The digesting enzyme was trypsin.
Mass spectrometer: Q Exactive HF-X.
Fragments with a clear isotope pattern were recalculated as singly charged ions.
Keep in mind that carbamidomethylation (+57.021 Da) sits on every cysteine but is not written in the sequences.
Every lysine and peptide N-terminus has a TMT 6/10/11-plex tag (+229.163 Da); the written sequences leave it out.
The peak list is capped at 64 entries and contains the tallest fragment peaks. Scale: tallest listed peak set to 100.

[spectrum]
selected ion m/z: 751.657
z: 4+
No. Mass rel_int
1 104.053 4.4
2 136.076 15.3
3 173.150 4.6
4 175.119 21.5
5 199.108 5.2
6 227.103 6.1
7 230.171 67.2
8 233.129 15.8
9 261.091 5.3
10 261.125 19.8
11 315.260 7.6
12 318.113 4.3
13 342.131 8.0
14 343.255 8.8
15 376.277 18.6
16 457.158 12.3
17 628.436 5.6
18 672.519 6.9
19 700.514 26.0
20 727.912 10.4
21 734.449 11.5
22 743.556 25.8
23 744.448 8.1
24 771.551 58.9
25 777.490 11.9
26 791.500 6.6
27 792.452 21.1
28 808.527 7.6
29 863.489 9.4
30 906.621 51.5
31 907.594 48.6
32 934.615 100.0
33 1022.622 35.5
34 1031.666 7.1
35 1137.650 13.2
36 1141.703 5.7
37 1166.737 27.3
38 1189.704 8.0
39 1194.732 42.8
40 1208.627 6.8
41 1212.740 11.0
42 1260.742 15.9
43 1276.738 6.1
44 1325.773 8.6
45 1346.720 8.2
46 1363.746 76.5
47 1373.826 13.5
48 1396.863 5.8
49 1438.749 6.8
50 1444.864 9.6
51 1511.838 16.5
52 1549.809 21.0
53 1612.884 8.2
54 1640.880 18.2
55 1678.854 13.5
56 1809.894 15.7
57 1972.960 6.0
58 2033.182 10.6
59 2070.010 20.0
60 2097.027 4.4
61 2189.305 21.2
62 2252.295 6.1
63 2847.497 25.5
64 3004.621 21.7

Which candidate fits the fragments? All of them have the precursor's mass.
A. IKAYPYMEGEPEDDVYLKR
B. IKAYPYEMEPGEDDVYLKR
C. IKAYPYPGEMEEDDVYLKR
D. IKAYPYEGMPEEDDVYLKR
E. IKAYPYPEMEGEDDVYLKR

A. Ion matches (b and y): 22 for A, 17 for B, 15 for C, 16 for D and 15 for E.

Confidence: 0.99
Fragment assignments:
b4	934.615
y9	1363.746
whole tag	230.171
b3	771.551
a4	906.621
y5	907.594
b6	1194.732
y6	1022.622
a6	1166.737
b2	700.514
a3	743.556
y1	175.119
y11	1549.809
y15	2070.010
internal YP	261.125
b10	1640.880
b9	1511.838
internal YP-CO	233.129
y13	1809.894
Imm-Y	136.076
y12	1678.854
y7	1137.650
internal PEDD	457.158
b8++	727.912
b1	343.255
b7	1325.773
a10	1612.884
y9-NH3	1346.720
internal PED	342.131
a1	315.260
y4	808.527
b5	1031.666
a2	672.519
y4-NH3	791.500
internal EP	227.103
y14	1972.960
y3-NH3	628.436
internal ME	261.091
internal EP-CO	199.108
b14	2097.027
Imm-M	104.053
internal MEG	318.113